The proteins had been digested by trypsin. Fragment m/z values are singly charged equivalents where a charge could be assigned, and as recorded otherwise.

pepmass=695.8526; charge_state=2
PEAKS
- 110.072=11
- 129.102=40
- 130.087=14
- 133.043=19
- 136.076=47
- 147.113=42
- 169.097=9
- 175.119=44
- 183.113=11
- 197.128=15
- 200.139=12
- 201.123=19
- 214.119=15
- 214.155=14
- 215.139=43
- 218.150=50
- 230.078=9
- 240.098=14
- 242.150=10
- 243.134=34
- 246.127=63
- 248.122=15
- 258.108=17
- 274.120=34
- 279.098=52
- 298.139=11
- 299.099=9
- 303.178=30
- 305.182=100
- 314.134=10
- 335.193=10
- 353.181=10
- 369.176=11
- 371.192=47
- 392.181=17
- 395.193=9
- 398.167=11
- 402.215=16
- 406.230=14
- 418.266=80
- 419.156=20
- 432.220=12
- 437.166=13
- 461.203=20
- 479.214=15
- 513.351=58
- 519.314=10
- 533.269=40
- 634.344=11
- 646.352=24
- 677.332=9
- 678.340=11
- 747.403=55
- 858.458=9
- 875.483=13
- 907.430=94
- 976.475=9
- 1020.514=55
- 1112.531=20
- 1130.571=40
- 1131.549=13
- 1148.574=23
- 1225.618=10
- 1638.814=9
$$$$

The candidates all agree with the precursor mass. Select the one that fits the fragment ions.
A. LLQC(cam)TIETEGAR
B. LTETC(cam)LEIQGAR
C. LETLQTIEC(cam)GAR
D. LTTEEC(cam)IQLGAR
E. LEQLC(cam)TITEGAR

Answer E: LEQLC(cam)TITEGAR. Matched b and y fragment ions: 4 for A, 3 for B, 4 for C, 3 for D and 11 for E.

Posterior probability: 99%
Explained peaks:
ion	m/z
y1 +R	175.119
y3 +GA	303.178
y4 +E	432.220
y5 +T	533.269
y6 +I	646.352
y7 +T	747.403
y8 +C(cam)	907.430
y9 +L	1020.514
y10 +Q	1148.574
b2 +LE	243.134
b3 +Q	371.192
y10-18	1130.571
y10-17	1131.549
b3-18	353.181
a2	215.139
int EGA-18	240.098
int EGA	258.108
imm C(cam)	133.043